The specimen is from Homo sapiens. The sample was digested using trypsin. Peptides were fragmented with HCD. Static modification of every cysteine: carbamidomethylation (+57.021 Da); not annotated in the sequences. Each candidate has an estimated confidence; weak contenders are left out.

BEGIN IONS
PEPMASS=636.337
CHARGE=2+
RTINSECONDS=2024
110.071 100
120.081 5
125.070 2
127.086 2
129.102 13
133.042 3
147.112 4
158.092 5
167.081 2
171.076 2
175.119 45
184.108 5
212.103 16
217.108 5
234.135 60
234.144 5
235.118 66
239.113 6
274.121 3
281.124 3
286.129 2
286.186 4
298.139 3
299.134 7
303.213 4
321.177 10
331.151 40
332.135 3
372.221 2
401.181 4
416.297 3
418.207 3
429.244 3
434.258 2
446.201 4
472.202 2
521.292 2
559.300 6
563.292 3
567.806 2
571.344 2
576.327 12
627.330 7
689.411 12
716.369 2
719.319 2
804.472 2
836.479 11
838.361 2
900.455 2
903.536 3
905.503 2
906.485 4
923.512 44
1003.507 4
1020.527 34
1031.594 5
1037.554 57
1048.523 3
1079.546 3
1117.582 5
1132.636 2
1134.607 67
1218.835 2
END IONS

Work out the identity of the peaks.
ion	m/z
y1	175.119
y2	303.213
y3	416.297
y4	576.327
y5	689.411
y6	836.479
y7	923.512
y8	1037.554
y9	1134.607
y9^2+	567.806
b2	235.118
y1-NH3	158.092
y2-NH3	286.186
y4-NH3	559.300
y7-H2O	905.503
y7-NH3	906.485
y8-NH3	1020.527
y9-NH3	1117.582
b2-H2O	217.108
b3-H2O	331.151
b3-NH3	332.135
b7-H2O	838.361
b9-H2O	1079.546
prec-H2O^2+	627.330
internal PN-CO	184.108
internal PN	212.103
internal IC	274.121
internal PNS-H2O	281.124
internal PNS	299.134
internal PNSF	446.201
internal PNSFIC	719.319
H immonium	110.071
F immonium	120.081
C(cam) immonium	133.042

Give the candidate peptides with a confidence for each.
HPNSFICLKR
Probability: 99%

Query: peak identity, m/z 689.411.
m/z 689.411 corresponds to y5, i.e. the last 5 residues (ICLKR), charge 1+.

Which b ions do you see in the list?
b2.